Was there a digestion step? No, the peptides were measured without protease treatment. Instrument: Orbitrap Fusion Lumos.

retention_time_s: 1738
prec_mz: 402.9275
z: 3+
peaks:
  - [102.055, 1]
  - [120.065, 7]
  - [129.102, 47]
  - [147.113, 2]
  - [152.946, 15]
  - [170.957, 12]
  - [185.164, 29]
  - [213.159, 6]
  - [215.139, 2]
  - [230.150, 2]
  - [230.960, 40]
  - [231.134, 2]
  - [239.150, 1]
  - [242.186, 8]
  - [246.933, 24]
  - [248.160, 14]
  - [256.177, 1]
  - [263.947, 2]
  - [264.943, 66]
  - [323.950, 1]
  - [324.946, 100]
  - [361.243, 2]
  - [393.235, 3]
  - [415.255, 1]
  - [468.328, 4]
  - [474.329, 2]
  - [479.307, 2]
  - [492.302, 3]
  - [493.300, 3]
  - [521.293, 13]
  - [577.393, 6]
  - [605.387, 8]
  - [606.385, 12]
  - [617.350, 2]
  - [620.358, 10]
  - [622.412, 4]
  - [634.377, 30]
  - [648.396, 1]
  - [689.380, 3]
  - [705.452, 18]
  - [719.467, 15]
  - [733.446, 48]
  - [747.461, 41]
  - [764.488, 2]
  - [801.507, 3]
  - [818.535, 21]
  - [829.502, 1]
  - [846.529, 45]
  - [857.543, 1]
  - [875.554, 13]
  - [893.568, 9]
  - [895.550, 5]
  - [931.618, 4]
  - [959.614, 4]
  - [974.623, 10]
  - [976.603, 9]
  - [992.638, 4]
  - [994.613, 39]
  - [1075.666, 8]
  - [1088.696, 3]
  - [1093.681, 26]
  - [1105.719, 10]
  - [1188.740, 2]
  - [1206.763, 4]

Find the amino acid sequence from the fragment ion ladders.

Converting the precursor at m/z 402.9275 (3+) to neutral mass gives 1205.761 Da.

y fragments, read from the C-terminus, starting with one water and one proton (19.018):
y1 120.065: +101.047 = T
y2 248.160: +128.095 = K
y3 361.243: +113.083 = L/I
y4 474.329: +113.086 = L/I
y? 895.550: +421.221 = a stretch that the mass alone does not identify
y? 994.613: +99.063 = V
y? 1093.681: +99.068 = V
Subtracting the last y ion from MH+: 113.09 = L/I

b series from the N-terminal end, starting value H+ (1.007):
b2 213.159: +212.152 = a gap (could be L/I + V, in either order)
b4 468.328: +255.169 = a gap (could be R + V, in either order)
b5 605.387: +137.059 = H
b6 733.446: +128.059 = Q
b7 846.529: +113.083 = L/I
b8 959.614: +113.085 = L/I
Delta mass, final b ion to full peptide (MH+ minus water): 229.14 = a gap (could be K + T, in either order)

Between the cleavages of b 468.328 and y 895.550, by the precursor mass: 156.10 = R

Matched peptide: LVVRHQLLKT. Calculated mass: 1205.761 Da. The masses do not tell L from I, so that choice is not read from the ladders.

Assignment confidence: confident, 99%
Peak annotations: 120.07: y1, 248.16: y2, 361.24: y3, 474.33: y4, 895.55: y7, 994.61: y8, 1093.68: y9, 213.16: b2, 468.33: b4, 605.39: b5, 733.45: b6, 846.53: b7, 959.61: b8, 102.06: y1-H2O, 230.15: y2-H2O, 231.13: y2-NH3, 976.60: y8-H2O, 1075.67: y9-H2O, 829.50: b7-NH3, 415.26: b7-NH3²⁺, 185.16: a2, 577.39: a5, 705.45: a6, 818.54: a7, 931.62: a8, 1206.76: precursor, 393.24: internal VRH, 492.30: internal VVRH, 521.29: internal VRHQ